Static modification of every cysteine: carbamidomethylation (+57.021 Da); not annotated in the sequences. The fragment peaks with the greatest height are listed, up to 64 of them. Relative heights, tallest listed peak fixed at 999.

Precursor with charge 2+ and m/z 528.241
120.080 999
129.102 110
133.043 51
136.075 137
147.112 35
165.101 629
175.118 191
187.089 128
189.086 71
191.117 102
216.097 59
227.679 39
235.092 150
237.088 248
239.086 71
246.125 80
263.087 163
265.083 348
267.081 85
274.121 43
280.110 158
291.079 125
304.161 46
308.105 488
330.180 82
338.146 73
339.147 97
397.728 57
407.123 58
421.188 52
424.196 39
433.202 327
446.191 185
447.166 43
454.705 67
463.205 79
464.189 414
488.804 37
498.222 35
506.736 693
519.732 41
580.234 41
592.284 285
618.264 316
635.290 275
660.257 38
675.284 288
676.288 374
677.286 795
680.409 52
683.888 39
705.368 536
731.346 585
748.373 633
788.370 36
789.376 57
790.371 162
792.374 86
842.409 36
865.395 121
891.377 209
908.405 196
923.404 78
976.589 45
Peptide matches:
1. FCLK[+43.0058]CER, highly likely
Intensity explained: 44%
Cleavages seen: 6 of 6
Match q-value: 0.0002
Precursor neutral mass: 1054.467 Da
Stretches of unproven order: none
Fragment ions: 120.080 (F immonium) | 748.373 (y5) | 731.346 (y5-NH3) | 308.105 (b2) | 464.189 (y3) | 618.264 (y4-NH3) | 592.284 (b4) | 635.290 (y4) | 891.377 (y6-NH3) | 908.405 (y6) | 175.118 (y1) | 446.191 (y6-NH3²⁺) | 280.110 (a2) | 246.125 (CL-CO internal) | 454.705 (y6²⁺) | 421.188 (b3) | 133.043 (C(cam) immonium) | 304.161 (y2) | 447.166 (y3-NH3) | 274.121 (CL internal)

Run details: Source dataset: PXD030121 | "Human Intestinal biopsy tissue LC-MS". This sample is of Homo sapiens origin. Sample conditions: material: colon biopsy tissue; clinical group: severe ulcerative colitis; treatment: none (no infliximab history). enzyme=trypsin. Acquisition: HCD on Orbitrap Exploris 480.